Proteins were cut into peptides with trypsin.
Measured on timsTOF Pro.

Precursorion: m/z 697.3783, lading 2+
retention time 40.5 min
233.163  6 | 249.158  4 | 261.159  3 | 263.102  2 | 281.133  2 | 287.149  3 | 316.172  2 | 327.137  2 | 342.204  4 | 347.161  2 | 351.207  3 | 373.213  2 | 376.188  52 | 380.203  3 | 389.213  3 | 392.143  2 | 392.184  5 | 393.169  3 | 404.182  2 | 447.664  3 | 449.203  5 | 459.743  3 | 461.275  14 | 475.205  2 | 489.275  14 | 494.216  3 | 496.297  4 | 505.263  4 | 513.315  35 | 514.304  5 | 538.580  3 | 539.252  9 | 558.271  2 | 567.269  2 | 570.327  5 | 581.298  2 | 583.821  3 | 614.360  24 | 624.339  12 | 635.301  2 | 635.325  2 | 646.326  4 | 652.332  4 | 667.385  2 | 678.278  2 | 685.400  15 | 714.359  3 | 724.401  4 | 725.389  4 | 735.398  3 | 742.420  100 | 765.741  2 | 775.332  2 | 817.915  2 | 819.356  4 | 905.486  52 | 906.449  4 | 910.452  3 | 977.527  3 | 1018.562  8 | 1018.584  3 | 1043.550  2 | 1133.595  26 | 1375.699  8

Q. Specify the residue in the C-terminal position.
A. Arginine, i.e. R.

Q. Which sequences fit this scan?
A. LFDLYGATPLQR
Confidence: high, 99%

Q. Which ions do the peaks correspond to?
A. 742.420 [y7]; 905.486 [y8]; 376.188 [b3]; 513.315 [y4]; 1133.595 [y10]; 614.360 [y5]; 685.400 [y6]; 461.275 [a4]; 489.275 [b4]; 624.339 [a5]; 539.252 [int. FDLY]; 1018.562 [y9]; 233.163 [a2]; 449.203 [int. DLYG]; 392.184 [int. DLY]; 652.332 [b5]; 725.389 [y7-NH3]; 724.401 [y7-H2O]; 261.159 [b2]; 667.385 [y6-H2O]; 263.102 [int. FD]

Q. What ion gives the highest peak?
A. The ion y7 gives the peak at m/z 742.420; it corresponds to the last 7 residues (GATPLQR), charge 1+.

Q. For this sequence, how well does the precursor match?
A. m/z (calc) = 697.3774; error = +1.4 ppm.

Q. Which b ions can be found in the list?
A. b2, b3, b4 and b5.